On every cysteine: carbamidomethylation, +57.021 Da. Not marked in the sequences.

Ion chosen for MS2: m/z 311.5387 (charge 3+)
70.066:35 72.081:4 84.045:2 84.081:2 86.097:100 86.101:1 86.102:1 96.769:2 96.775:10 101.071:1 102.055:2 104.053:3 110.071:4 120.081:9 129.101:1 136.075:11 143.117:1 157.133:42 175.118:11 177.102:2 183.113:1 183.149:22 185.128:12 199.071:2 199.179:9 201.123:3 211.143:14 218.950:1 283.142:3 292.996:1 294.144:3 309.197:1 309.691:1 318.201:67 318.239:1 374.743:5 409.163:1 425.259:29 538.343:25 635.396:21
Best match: ALLPLLHR
Conf.: 0.99
Mods: none
Formula: C44H77N13O9
Calculated mass: 931.5967 Da
Intensity explained: 83%
Cleavages seen: 5 of 7
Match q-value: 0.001
Measured neutral mass: 931.594 Da
Fragment annotation:
| m/z | ion |
|---|---|
| 86.097 | immonium L/I |
| 318.201 | y5^2+ |
| 157.133 | a2 |
| 70.066 | immonium P |
| 425.259 | y3 |
| 538.343 | y4 |
| 183.149 | internal LP-CO |
| 635.396 | y5 |
| 211.143 | internal LP |
| 185.128 | b2 |
| 175.118 | y1 |
| 374.743 | y6^2+ |
| 110.071 | immonium H |
| 309.691 | y5-NH3^2+ |

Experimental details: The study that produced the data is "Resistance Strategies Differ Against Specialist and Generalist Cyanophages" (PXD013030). The sample: organism: Synechococcus; treatment: cyanophage infection. The digest was prepared with trypsin. Measured on Q Exactive (HCD).